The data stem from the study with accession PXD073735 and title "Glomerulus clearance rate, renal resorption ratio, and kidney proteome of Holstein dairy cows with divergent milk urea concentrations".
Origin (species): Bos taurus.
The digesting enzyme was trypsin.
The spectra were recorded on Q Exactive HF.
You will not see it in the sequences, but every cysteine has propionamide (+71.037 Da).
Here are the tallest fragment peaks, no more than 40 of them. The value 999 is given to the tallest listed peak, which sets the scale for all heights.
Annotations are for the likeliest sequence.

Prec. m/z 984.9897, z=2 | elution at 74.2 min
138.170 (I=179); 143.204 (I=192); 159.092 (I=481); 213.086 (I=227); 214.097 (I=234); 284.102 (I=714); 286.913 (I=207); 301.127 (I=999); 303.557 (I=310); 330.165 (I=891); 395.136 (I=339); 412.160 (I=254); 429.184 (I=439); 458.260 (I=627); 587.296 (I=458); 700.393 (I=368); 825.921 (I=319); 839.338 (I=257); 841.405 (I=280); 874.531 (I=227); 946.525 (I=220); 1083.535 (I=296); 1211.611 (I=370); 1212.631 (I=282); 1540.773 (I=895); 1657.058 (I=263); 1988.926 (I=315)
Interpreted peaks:
330.165  y3 +PDV
458.260  y4 +K
587.296  y5 +E
700.393  y6 +I
1540.773  y13
301.127  b2 +WN
429.184  b3 +Q
825.921  y14-H2O++
284.102  b2-NH3
412.160  b3-NH3
839.338  b7-H2O
213.086  internal-PD
159.092  immonium W
Leading candidate: WNQPESDLWLIEKPDV 0.90
PTMs: none
Formula: C91H133N21O28
Theoretical neutral mass: 1967.9629 Da
Protein: Chromosome 17 C4orf33 homolog (C17H4orf33, A0AAA9TF59)
Residues: 272-287
Order taken from the database: W1-N2, P4-L10, P14-V16